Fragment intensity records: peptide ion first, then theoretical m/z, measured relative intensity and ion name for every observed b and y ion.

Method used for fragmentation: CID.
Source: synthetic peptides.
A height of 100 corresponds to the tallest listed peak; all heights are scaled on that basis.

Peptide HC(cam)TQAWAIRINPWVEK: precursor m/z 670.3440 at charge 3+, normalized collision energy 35
moz = 264.105 I = 0.7 assignment = b4^2+
moz = 276.155 I = 5.7 assignment = y2
moz = 281.155 I = 3.6 assignment = y4^2+
moz = 298.097 I = 13.6 assignment = b2
moz = 375.224 I = 6.2 assignment = y3
moz = 392.663 I = 2.3 assignment = b6^2+
moz = 399.145 I = 2.7 assignment = b3
moz = 428.182 I = 4.1 assignment = b7^2+
moz = 443.245 I = 2.3 assignment = y7^2+
moz = 521.296 I = 2.5 assignment = y8^2+
moz = 527.203 I = 2.6 assignment = b4
moz = 561.303 I = 7.3 assignment = y4
moz = 562.775 I = 5.5 assignment = b9^2+
moz = 577.838 I = 5.7 assignment = y9^2+
moz = 598.240 I = 3.8 assignment = b5
moz = 613.356 I = 10.1 assignment = y10^2+
moz = 619.317 I = 1.1 assignment = b10^2+
moz = 658.356 I = 24.2 assignment = y5
moz = 676.338 I = 6.3 assignment = b11^2+
moz = 706.396 I = 2.4 assignment = y11^2+
moz = 724.864 I = 5.0 assignment = b12^2+
moz = 741.914 I = 3.3 assignment = y12^2+
moz = 772.399 I = 3.7 assignment = y6
moz = 784.320 I = 1.9 assignment = b6
moz = 805.944 I = 8.5 assignment = y13^2+
moz = 817.904 I = 25.8 assignment = b13^2+
moz = 855.357 I = 6.1 assignment = b7
moz = 856.468 I = 52.1 assignment = y14^2+
moz = 867.438 I = 31.4 assignment = b14^2+
moz = 885.483 I = 5.4 assignment = y7
moz = 931.960 I = 20.5 assignment = b15^2+
moz = 936.483 I = 100.0 assignment = y15^2+
moz = 968.441 I = 5.9 assignment = b8
moz = 1041.584 I = 0.6 assignment = y8
moz = 1124.542 I = 0.1 assignment = b9
moz = 1154.668 I = 1.8 assignment = y9
moz = 1225.705 I = 1.9 assignment = y10
moz = 1237.626 I = 2.4 assignment = b10
moz = 1351.669 I = 2.9 assignment = b11
moz = 1482.822 I = 1.0 assignment = y12

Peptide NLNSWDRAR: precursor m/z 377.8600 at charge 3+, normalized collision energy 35
moz = 175.119 I = 0.2 assignment = y1
moz = 201.632 I = 2.6 assignment = y3^2+
moz = 228.134 I = 9.7 assignment = b2
moz = 246.156 I = 0.4 assignment = y2
moz = 259.146 I = 2.0 assignment = y4^2+
moz = 342.177 I = 0.6 assignment = b3
moz = 395.701 I = 8.4 assignment = y6^2+
moz = 402.257 I = 0.3 assignment = y3
moz = 429.209 I = 0.2 assignment = b4
moz = 443.712 I = 0.5 assignment = b7^2+
moz = 452.723 I = 100.0 assignment = y7^2+
moz = 479.230 I = 0.1 assignment = b8^2+
moz = 509.265 I = 6.6 assignment = y8^2+
moz = 517.284 I = 0.2 assignment = y4
moz = 615.289 I = 0.1 assignment = b5
moz = 703.363 I = 0.1 assignment = y5
moz = 730.315 I = 0.1 assignment = b6

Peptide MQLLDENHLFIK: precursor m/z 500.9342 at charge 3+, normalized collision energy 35
moz = 147.113 I = 0.3 assignment = y1
moz = 204.136 I = 0.1 assignment = y3^2+
moz = 260.106 I = 13.1 assignment = b2
moz = 260.197 I = 13.1 assignment = y2
moz = 329.208 I = 0.5 assignment = y5^2+
moz = 373.190 I = 3.4 assignment = b3
moz = 386.229 I = 2.8 assignment = y6^2+
moz = 407.265 I = 1.2 assignment = y3
moz = 450.751 I = 3.7 assignment = y7^2+
moz = 486.274 I = 1.4 assignment = b4
moz = 491.227 I = 0.8 assignment = b8^2+
moz = 508.264 I = 2.4 assignment = y8^2+
moz = 520.349 I = 1.0 assignment = y4
moz = 547.769 I = 0.2 assignment = b9^2+
moz = 564.806 I = 19.4 assignment = y9^2+
moz = 601.301 I = 1.3 assignment = b5
moz = 621.303 I = 100.0 assignment = b10^2+
moz = 621.348 I = 100.0 assignment = y10^2+
moz = 657.408 I = 0.7 assignment = y5
moz = 685.377 I = 20.6 assignment = y11^2+
moz = 730.344 I = 0.5 assignment = b6
moz = 771.451 I = 0.5 assignment = y6
moz = 844.387 I = 0.1 assignment = b7
moz = 900.494 I = 0.5 assignment = y7
moz = 981.446 I = 0.1 assignment = b8
moz = 1015.521 I = 1.0 assignment = y8
moz = 1094.530 I = 0.1 assignment = b9
moz = 1128.605 I = 0.2 assignment = y9
moz = 1241.598 I = 0.3 assignment = b10
moz = 1241.689 I = 0.3 assignment = y10